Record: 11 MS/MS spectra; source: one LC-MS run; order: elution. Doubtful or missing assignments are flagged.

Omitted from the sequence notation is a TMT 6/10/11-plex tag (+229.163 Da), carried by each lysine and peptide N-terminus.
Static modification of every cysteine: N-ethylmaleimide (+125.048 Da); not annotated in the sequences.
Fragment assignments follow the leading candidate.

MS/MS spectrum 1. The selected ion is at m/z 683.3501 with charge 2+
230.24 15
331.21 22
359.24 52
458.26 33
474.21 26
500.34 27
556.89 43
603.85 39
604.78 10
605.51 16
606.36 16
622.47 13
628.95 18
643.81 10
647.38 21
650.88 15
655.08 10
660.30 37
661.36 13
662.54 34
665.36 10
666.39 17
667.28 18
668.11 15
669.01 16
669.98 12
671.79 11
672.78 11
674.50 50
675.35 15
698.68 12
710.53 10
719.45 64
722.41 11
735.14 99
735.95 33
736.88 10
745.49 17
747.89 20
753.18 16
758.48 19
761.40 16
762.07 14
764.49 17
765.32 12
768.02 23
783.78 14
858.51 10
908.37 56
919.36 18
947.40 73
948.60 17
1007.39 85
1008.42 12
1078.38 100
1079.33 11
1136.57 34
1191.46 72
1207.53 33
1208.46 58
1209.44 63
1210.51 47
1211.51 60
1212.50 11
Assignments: 1078.38: b6; 1007.39: y7; 947.40: b5; 1191.46: b7; 719.45: b4; 908.37: y6; 359.24: b1; 674.50: precursor-H2O 2+; 458.26: b2; 331.21: a1; 647.38: y4; 605.51: b3; 761.40: y5; 1008.42: y7 M+1; 1079.33: b6 M+1
Best hit: EVFNCMLR 0.99
Mods: only the fixed ones
Calculated monoisotopic mass: 1364.6784 Da
Order not fixed by the main ion series: none

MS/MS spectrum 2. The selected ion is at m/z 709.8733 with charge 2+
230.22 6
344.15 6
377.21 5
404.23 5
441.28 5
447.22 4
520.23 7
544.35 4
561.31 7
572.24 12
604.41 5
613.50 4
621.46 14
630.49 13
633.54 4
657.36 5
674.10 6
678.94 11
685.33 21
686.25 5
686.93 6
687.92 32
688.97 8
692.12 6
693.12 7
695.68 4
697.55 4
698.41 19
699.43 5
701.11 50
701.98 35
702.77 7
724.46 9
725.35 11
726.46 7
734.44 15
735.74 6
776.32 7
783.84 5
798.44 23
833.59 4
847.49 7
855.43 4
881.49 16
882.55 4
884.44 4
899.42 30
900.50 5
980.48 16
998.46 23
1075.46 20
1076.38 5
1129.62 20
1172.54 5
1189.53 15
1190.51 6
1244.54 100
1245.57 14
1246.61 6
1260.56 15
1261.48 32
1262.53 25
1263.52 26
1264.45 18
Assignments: 1244.54: b8; 701.11: precursor-H2O 2+; 899.42: b5; 798.44: b4; 998.46: b6; 685.33: b3; 1129.62: b7; 1075.46: y8; 980.48: b6-H2O; 881.49: b5-H2O; 734.44: y6; 1245.57: b8 M+1; 621.46: y5; 572.24: b2; 520.23: y4; 847.49: y7; 344.15: b1; 404.23: y3-NH3; 1076.38: y8 M+1; 657.36: a3; 900.50: b5 M+1; 686.25: b3 M+1; 544.35: a2
Best hit: NCLLTVMDR 0.99
Mods: only the fixed ones
Calculated monoisotopic mass: 1417.7260 Da
Order not fixed by the main ion series: none

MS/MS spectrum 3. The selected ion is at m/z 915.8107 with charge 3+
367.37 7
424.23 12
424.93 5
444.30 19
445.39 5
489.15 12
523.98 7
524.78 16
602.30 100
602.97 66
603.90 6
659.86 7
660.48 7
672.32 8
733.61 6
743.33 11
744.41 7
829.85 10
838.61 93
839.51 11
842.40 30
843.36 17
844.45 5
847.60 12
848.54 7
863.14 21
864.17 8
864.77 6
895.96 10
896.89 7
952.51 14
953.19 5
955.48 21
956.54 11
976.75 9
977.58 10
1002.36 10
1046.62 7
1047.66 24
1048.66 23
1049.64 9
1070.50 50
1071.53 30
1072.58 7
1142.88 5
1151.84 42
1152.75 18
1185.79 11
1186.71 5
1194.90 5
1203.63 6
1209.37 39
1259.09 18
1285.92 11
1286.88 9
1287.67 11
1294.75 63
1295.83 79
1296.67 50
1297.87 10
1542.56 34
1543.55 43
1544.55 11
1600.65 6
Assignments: 602.30: y7 2+; 838.61: y10 2+; 1070.50: b7; 1151.84: y15 2+; 1209.37: y16 2+; 1542.56: b10; 1071.53: b7 M+1; 842.40: b5; 1047.66: y5; 955.48: b6; 444.30: b2; 843.36: b5 M+1; 524.78: y5 2+; 952.51: y12 2+; 424.23: y3 2+; 847.60: y3; 956.54: b6 M+1; 743.33: b4; 1185.79: b16 2+ or y7-H2O; 895.96: y11 2+; 1002.36: y13 2+; 976.75: y4; 672.32: b3; 367.37: y2 2+; 848.54: y3 M+1; 659.86: y8 2+; 744.41: b4 M+1; 1203.63: y7; 733.61: y2; 445.39: b2 M+1
Best hit: VDCAVLDCEDGVAENKK 0.99
Mods: only the fixed ones
Calculated monoisotopic mass: 2744.3970 Da
Order not fixed by the main ion series: C8-E9, G11-V12

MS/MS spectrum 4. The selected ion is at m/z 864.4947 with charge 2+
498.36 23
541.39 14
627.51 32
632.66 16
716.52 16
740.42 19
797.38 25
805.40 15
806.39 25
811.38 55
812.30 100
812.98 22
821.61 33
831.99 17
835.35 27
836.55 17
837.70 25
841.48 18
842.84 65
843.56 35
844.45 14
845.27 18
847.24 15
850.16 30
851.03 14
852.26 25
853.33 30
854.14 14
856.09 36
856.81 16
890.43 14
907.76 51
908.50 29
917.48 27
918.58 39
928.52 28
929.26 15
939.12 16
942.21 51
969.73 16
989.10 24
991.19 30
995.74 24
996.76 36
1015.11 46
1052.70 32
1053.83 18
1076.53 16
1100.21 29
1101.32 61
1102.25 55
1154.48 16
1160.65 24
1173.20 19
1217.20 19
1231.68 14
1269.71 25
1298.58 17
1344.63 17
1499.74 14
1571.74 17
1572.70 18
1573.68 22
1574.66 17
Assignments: 1101.32: b9; 811.38: y7; 627.51: y5; 917.48: b7; 498.36: y4
Best hit: TEGSSLLPSELPLR 0.60

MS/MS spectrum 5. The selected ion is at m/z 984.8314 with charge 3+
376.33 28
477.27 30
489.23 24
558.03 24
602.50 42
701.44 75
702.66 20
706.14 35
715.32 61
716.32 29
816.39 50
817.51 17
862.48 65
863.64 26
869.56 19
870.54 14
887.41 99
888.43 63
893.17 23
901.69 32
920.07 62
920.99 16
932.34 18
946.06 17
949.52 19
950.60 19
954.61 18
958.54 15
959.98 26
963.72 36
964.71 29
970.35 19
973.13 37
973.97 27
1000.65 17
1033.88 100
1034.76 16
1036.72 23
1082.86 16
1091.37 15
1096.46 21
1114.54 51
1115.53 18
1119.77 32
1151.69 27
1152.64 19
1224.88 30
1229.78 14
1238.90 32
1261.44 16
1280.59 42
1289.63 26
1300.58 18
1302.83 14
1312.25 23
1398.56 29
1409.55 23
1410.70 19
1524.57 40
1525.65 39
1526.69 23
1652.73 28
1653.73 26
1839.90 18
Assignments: 1033.88: b16 2+; 887.41: y6; 701.44: y4; 862.48: b6; 888.43: y6 M+1; 920.07: b14 2+; 715.32: b5; 1114.54: y8; 816.39: y5; 1280.59: b10; 602.50: b4; 1524.57: b12; 1525.65: b12 M+1; 1119.77: y17 2+; 901.69: y13 2+; 1238.90: b20 2+; 477.27: y2; 716.32: b5 M+1; 376.33: y1; 1652.73: b13; 1151.69: b9; 863.64: b6 M+1; 1653.73: b13 M+1; 489.23: b3; 558.03: y8 2+; 1409.55: b11; 1096.46: y8-H2O; 1152.64: b9 M+1; 949.52: b7; 1115.53: y8 M+1; 1300.58: y9; 1000.65: y7; 817.51: y5 M+1
Best hit: TSALLFSSDEEDQWNIADSHTK 0.99
Mods: only the fixed ones
Calculated monoisotopic mass: 2951.4554 Da
Order not fixed by the main ion series: T1-A3, S8-D9, S19-H20

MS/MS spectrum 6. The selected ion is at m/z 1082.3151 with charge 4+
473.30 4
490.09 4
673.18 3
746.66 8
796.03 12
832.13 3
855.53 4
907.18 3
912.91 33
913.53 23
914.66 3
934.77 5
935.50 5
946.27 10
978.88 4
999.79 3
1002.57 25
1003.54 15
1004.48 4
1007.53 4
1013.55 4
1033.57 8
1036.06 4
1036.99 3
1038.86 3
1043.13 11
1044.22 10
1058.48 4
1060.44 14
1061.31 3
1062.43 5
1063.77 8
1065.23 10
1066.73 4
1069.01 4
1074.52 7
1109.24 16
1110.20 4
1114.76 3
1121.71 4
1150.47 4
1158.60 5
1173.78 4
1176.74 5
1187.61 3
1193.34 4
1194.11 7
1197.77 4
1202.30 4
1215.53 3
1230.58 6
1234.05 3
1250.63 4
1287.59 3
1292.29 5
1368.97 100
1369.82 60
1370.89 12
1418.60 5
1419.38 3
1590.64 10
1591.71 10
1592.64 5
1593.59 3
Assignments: 1368.97: y23 2+; 912.91: y23 3+; 1002.57: b7; 1109.24: y29 3+; 1003.54: b7 M+1; 796.03: b13 2+ or y19 3+; 1590.64: b13; 1591.71: b13 M+1; 946.27: y24 3+; 1230.58: b9; 855.53: b6; 1287.59: b10
Best hit: IQDVGLM[+15.9949]PMGGM[+15.9949]VPGPVSAAAPASEAAEEEDVPKQK 0.75 / IQDVGLM[+15.9949]PM[+15.9949]GGMVPGPVSAAAPASEAAEEEDVPKQK 0.10
The site of the modification is ambiguous.

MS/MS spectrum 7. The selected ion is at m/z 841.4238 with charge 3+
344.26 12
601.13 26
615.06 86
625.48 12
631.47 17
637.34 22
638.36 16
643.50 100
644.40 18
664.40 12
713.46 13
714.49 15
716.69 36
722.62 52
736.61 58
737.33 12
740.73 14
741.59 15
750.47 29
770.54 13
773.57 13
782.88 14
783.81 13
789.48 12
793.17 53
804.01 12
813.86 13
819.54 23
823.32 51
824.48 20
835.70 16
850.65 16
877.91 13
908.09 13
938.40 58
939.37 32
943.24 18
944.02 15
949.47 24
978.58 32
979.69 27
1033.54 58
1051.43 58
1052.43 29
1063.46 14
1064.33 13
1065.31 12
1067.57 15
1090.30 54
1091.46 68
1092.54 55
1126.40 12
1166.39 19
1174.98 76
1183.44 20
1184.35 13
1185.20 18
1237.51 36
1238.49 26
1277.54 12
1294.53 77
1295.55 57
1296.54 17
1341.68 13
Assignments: 643.50: b9 2+; 615.06: b8 2+; 1294.53: y11; 1174.98: b18 2+; 1091.46: b7; 938.40: y8; 1051.43: y9; 736.61: b10 2+; 1295.55: y11 M+1; 1092.54: b7 M+1; 1090.30: y18 2+; 793.17: b11 2+; 823.32: y7; 716.69: y12 2+; 1237.51: y10; 939.37: y8 M+1; 978.58: b6; 1052.43: y9 M+1; 750.47: b5; 1238.49: y10 M+1; 637.34: b4; 824.48: y7 M+1; 943.24: b14 2+ or y15 2+; 835.70: precursor-H2O 3+; 850.65: b12 2+; 1277.54: y11-NH3; 344.26: b1
Best hit: NPPVLCLHGWLDNANSFDR 0.99
Mods: only the fixed ones
Calculated monoisotopic mass: 2521.2375 Da
Order not fixed by the main ion series: P2-V4, N13-D18

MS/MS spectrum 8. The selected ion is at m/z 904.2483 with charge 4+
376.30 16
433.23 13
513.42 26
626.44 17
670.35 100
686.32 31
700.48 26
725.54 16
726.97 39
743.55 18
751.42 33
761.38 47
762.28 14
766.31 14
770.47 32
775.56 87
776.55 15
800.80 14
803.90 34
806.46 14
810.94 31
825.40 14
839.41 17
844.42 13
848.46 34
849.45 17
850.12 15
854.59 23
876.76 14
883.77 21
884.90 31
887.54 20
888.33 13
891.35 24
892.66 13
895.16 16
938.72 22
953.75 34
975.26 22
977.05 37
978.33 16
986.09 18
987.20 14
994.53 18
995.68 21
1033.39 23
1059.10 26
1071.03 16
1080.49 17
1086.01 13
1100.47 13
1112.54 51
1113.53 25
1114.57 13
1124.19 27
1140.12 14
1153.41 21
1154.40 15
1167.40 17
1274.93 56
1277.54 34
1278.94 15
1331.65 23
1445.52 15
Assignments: 775.56: b9 2+; 1274.93: b19 2+; 977.05: y23 3+; 953.75: y6; 686.32: b3; 1059.10: b14 2+; 513.42: y2; 1033.39: y17 2+; 1331.65: b20 2+; 854.59: y5; 938.72: b12 2+; 986.09: b13-H2O 2+; 1080.49: b25 3+; 626.44: y3; 1167.40: b16 2+; 725.54: y4; 376.30: y1; 1445.52: b22 2+
Best hit: ICDFSNASKPQTIQESTGGIVEVLHK 0.99
Mods: only the fixed ones
Calculated monoisotopic mass: 3612.9430 Da
Order not fixed by the main ion series: I1-D3, F4-K9, P10-T12, I13-Q14, E15-S16, T17-G19

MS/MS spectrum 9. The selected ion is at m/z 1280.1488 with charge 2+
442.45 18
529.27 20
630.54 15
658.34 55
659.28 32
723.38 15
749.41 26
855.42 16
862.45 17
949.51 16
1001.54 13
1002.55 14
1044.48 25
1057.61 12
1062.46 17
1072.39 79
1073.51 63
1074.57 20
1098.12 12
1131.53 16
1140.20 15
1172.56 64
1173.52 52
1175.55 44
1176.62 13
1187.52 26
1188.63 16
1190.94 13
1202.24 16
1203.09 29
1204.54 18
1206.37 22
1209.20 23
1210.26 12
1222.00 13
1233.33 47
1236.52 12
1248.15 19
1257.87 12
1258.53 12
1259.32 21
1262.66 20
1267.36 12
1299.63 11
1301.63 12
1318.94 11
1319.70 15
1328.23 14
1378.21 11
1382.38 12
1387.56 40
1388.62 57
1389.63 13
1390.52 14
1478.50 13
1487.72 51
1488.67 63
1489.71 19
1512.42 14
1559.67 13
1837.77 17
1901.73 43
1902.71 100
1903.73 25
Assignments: 1072.39: y7; 1172.56: b9; 1073.51: y7 M+1; 658.34: b4; 1173.52: b9 M+1; 1487.72: b12; 1901.73: y15; 1387.56: y10; 1187.52: y8; 529.27: b3; 1188.63: y8 M+1; 723.38: y4; 1001.54: y6; 1057.61: b8
Best hit: VLSEPSSQDSLDAFMSEMK 0.99
Mods: only the fixed ones
Calculated monoisotopic mass: 2558.2650 Da
Order not fixed by the main ion series: V1-S3, P5-Q8, S10-L11, F14-M15, S16-K19

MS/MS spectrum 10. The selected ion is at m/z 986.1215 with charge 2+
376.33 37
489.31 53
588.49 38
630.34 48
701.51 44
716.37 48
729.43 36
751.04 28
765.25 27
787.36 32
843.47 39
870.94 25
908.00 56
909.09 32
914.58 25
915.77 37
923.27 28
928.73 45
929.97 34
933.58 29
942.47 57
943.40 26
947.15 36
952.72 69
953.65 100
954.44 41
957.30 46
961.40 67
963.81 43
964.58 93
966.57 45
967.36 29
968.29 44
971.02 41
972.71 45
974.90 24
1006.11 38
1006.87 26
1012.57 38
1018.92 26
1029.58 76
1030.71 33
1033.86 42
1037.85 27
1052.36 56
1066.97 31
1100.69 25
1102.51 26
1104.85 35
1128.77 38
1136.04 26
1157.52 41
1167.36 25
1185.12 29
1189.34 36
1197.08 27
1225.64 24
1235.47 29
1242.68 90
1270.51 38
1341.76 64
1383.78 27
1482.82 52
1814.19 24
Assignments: 1242.68: y9; 1029.58: b8; 1341.76: y10; 942.47: y6; 489.31: y2; 1482.82: b12; 630.34: b4; 701.51: y4; 1157.52: b9; 843.47: b6; 1128.77: y8; 588.49: y3; 376.33: y1; 729.43: b5; 1030.71: b8 M+1; 1383.78: b11; 943.40: y6 M+1; 914.58: b7; 1225.64: y9-NH3
Best hit: LSTVVNADQILVIK 0.99
Mods: only the fixed ones
Calculated monoisotopic mass: 1970.2182 Da
Order not fixed by the main ion series: L1-V4

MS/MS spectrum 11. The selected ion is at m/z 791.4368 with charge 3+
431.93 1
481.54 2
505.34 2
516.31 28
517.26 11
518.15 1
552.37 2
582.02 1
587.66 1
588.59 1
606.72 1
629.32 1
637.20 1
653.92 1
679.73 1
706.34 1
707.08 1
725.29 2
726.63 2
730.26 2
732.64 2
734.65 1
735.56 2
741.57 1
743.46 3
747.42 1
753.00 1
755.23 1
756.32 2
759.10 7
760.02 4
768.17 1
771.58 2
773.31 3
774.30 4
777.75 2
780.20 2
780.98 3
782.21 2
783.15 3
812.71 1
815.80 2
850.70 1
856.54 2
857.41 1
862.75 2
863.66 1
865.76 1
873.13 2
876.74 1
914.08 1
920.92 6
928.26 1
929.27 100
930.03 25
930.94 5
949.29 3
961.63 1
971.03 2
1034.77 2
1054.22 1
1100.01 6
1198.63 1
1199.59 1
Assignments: 929.27: b15 2+; 516.31: y4; 517.26: y4 M+1; 759.10: b12 2+; 773.31: b5-H2O; 743.46: y6; 949.29: y17 2+; 552.37: b9 2+
Best hit: FVPFAAVAAANCINIPLMR 0.90
Mods: only the fixed ones
Calculated monoisotopic mass: 2371.2748 Da
Order not fixed by the main ion series: F1-V2, P3-A9, A10-C12, N14-I15, P16-R19

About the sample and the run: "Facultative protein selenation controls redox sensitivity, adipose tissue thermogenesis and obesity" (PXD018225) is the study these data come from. Sample: Mus musculus. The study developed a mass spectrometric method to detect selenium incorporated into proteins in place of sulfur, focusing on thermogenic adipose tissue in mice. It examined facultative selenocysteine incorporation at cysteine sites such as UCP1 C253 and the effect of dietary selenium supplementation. The enzyme used for digestion was trypsin. Fragmentation by CID; spectra measured on LTQ Orbitrap Velos. Fragment tolerance: 0.5 m/z.